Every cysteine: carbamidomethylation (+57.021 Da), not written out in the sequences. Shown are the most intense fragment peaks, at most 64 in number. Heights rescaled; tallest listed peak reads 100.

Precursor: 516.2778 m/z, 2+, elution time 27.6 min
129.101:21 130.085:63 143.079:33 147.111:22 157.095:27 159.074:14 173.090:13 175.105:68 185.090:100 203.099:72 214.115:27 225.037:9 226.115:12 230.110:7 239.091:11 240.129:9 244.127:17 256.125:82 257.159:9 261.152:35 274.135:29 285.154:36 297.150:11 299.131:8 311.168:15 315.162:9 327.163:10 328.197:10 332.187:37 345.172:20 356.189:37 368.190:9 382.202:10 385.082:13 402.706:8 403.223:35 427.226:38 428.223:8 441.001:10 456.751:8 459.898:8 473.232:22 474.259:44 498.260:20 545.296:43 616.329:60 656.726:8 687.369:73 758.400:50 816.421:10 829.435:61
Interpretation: TTAAAAAAAANK
Estimated confidence: firm, 99%
PTMs: none | Mass error: +0.3 ppm | Matched intensity: 73% | Observed mass: 1030.541 Da | Order taken from the database: none
Peak labels: 129.101 = y(1)-H2O+; 130.085 = y(1)-NH3+; 143.079 = internal-AA; 147.111 = y(1)+; 173.090 = internal-TA; 175.105 = a(2)+; 185.090 = b(2)-H2O+; 203.099 = b(2)+; 214.115 = internal-AAA; 244.127 = y(2)-NH3+; 256.125 = b(3)-H2O+; 261.152 = y(2)+; 274.135 = b(3)+; 315.162 = y(3)-NH3+; 327.163 = b(4)-H2O+; 332.187 = y(3)+; 345.172 = b(4)+; 403.223 = y(4)+; 474.259 = y(5)+; 545.296 = y(6)+; 616.329 = y(7)+; 687.369 = y(8)+; 758.400 = y(9)+; 829.435 = y(10)+

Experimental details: Sample conditions: organism: Nicotiana benthamiana. The digestion used trypsin. The measurements used Orbitrap Exploris 480 as the mass spectrometer and HCD for fragmentation.